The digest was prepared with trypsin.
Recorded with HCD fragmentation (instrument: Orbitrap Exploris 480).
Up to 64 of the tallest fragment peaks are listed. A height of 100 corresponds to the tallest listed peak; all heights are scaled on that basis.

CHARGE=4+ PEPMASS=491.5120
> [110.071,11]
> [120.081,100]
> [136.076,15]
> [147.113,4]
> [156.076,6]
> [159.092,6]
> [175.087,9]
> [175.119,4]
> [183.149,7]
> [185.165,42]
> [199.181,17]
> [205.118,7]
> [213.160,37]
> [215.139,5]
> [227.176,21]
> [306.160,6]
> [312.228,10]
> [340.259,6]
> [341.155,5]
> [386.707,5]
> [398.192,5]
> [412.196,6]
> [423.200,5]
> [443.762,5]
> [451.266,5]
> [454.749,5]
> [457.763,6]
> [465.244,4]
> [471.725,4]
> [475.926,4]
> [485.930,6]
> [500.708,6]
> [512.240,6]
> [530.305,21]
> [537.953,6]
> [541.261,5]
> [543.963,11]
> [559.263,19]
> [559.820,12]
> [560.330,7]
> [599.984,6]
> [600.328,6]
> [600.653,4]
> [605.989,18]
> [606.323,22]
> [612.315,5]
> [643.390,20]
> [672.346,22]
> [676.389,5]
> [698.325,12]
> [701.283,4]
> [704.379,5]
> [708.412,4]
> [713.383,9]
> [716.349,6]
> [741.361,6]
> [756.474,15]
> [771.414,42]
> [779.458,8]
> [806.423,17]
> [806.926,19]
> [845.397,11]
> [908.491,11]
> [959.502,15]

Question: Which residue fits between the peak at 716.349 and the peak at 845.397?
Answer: Gap 129.048: glutamate (E), residue mass 129.043.

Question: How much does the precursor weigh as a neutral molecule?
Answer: The expression (m/z − 1.00728) × 4 evaluates to 1962.019 Da.

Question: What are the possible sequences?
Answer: FWRPEEPLEAIRPHVS, 0.99

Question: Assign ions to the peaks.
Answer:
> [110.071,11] imm H
> [120.081,100] imm F
> [136.076,15] unknown
> [147.113,4] unknown
> [156.076,6] unknown
> [159.092,6] imm W
> [175.087,9] unknown
> [175.119,4] unknown
> [183.149,7] unknown
> [185.165,42] unknown
> [199.181,17] unknown
> [205.118,7] y2
> [213.160,37] unknown
> [215.139,5] unknown
> [227.176,21] unknown
> [306.160,6] a2
> [312.228,10] unknown
> [340.259,6] unknown
> [341.155,5] unknown
> [386.707,5] unknown
> [398.192,5] unknown
> [412.196,6] unknown
> [423.200,5] b6^2
> [443.762,5] unknown
> [451.266,5] unknown
> [454.749,5] y8^2
> [457.763,6] unknown
> [465.244,4] unknown
> [471.725,4] b7^2
> [475.926,4] unknown
> [485.930,6] unknown
> [500.708,6] unknown
> [512.240,6] unknown
> [530.305,21] unknown
> [537.953,6] unknown
> [541.261,5] unknown
> [543.963,11] y14^3
> [559.263,19] unknown
> [559.820,12] y10^2
> [560.330,7] unknown
> [599.984,6] unknown
> [600.328,6] unknown
> [600.653,4] unknown
> [605.989,18] y15^3
> [606.323,22] y15^3+i
> [612.315,5] unknown
> [643.390,20] unknown
> [672.346,22] unknown
> [676.389,5] unknown
> [698.325,12] unknown
> [701.283,4] unknown
> [704.379,5] unknown
> [708.412,4] y6
> [713.383,9] unknown
> [716.349,6] b5
> [741.361,6] unknown
> [756.474,15] unknown
> [771.414,42] unknown
> [779.458,8] y7
> [806.423,17] y14-H2O^2
> [806.926,19] y14-NH3^2
> [845.397,11] b6
> [908.491,11] y8
> [959.502,15] unknown

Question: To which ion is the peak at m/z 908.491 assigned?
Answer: The peak at m/z 908.491 belongs to y8, i.e. the last 8 residues (EAIRPHVS), charge 1+.

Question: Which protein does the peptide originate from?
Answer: Probable glutathione peroxidase 8 (Gpx8, Q9D7B7), residues 180 to 195.